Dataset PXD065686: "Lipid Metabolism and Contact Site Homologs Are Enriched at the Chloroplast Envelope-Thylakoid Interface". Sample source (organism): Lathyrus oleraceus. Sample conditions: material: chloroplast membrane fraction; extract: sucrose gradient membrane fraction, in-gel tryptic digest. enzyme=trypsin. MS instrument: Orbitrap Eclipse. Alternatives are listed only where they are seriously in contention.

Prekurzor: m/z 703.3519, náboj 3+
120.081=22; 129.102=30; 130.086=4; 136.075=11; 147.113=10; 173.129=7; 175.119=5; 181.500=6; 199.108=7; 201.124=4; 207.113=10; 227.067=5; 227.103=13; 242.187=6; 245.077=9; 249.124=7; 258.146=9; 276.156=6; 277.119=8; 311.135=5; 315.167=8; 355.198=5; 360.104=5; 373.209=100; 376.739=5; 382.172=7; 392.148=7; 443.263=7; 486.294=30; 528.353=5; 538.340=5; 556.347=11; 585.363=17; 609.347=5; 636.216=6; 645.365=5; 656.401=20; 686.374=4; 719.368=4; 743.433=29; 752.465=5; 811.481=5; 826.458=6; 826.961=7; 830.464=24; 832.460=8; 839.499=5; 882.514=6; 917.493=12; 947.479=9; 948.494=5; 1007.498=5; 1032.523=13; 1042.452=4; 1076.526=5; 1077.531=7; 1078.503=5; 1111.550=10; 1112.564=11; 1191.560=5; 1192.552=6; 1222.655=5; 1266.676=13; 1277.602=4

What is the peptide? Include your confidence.
LKNSIFEDEDSSSAVLPEK
Reliability: confident

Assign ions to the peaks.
[(120.081, "imm(F)"), (129.102, "y1-18"), (130.086, "y1-17"), (147.113, "y1"), (173.129, "internal SI-28"), (199.108, "internal PE-28"), (201.124, "internal SI"), (227.067, "internal ED-18"), (227.103, "internal PE"), (242.187, "b2"), (245.077, "internal ED"), (249.124, "internal FE-28"), (258.146, "y2-18"), (276.156, "y2"), (277.119, "internal FE"), (315.167, "internal NSI"), (355.198, "y3-18"), (360.104, "internal DED"), (373.209, "y3"), (392.148, "internal FED"), (443.263, "b4"), (486.294, "y4"), (528.353, "a5"), (538.340, "b5-18"), (556.347, "b5"), (585.363, "y5"), (656.401, "y6"), (743.433, "y7"), (830.464, "y8"), (832.460, "b7"), (917.493, "y9"), (947.479, "b8"), (1032.523, "y10"), (1076.526, "b9"), (1077.531, "b9 13C"), (1191.560, "b10")]

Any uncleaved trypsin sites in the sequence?
Yes; the enzyme missed 1, after K2.

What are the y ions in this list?
y1, y2, y3, y4, y5, y6, y7, y8, y9 and y10.

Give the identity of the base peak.
mz=373.209; ion=y3; description=the last 3 residues (PEK), charge 1+